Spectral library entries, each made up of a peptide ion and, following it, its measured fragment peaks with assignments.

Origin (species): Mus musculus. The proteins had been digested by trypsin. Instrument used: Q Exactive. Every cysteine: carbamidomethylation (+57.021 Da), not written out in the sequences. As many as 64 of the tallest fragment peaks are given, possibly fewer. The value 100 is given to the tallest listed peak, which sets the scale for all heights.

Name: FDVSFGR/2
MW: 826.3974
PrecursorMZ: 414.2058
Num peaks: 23
143.118 3
158.093 6 y1-17
175.119 13 y1
187.108 7 internal VS
191.118 8
207.113 5
215.114 7 y2-17
217.097 37
232.141 6 y2
235.108 48 a2
260.198 4
263.103 42 b2
302.135 4 internal DVS
361.199 4 y3-18
362.183 12 y3-17
379.210 25 y3
449.214 5 y4-17
466.241 93 y4
547.303 6 y5-18
565.310 100 y5
662.326 5 y6-18
680.338 59 y6
694.378 6
ID confidence: almost certain

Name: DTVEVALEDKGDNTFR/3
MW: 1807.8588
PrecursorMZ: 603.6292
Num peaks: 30
136.076 20
143.119 26
144.065 22
173.128 21 internal TV-28
175.119 19 y1
178.054 13
183.113 18 internal TV-18
189.087 35 a2
199.072 34 b2-18
201.123 76 internal TV
215.140 23 internal LE-28
217.082 30 b2
229.119 57 internal VE
243.134 16 internal LE
298.139 37 b3-18
300.155 16 internal EVA
445.192 20 b4
476.728 19 y8(2+)
532.244 32 y9-18(2+)
537.279 22 y4
597.790 28 y10(2+)
600.308 24
633.311 31 y11(2+)
682.844 21 y12(2+)
709.326 100 y6
738.359 22 y13-18(2+)
747.869 29
837.419 76 y7
952.449 61 y8
1081.489 84 y9
ID confidence: almost certain

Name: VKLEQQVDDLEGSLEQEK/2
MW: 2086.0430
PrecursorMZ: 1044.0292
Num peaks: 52
130.087 12 y1-17
133.021 5
228.170 29 b2
240.098 25 internal EQ-18
243.134 27 internal LE
252.171 8
258.108 9 internal EQ
258.145 8 y2-18
270.181 28
276.155 12 y2
323.245 13 b3-18
339.599 8
341.254 12 b3
347.192 10
369.139 8
371.191 9 internal LEQ
386.203 15 y3-18
387.187 25 y3-17
399.224 28
404.214 43 y3
452.286 11 b4-18
470.298 14 b4
485.262 9
498.219 9
515.245 12 y4-18
533.256 39 y4
580.344 9 b5-18
598.355 13 b5
646.340 33 y5
726.412 14 b6
733.370 10 y6
790.391 87 y7
919.442 37 y8
940.509 29 b8
994.494 13 y17(2+)
995.002 26 y17(2+) 13C
1032.519 44 y9
1035.518 30 prec-17(2+)
1055.538 30 b9
1147.542 55 y10
1262.574 100 y11
1297.660 13 b11
1361.640 59 y12
1472.682 31 y13-17
1473.673 32 y13-17 13C
1489.700 31 y13
1600.735 29 y14-17
1617.765 15 y14
1618.762 31
1746.807 29 y15
1747.811 35 y15 13C
1860.902 27
ID confidence: almost certain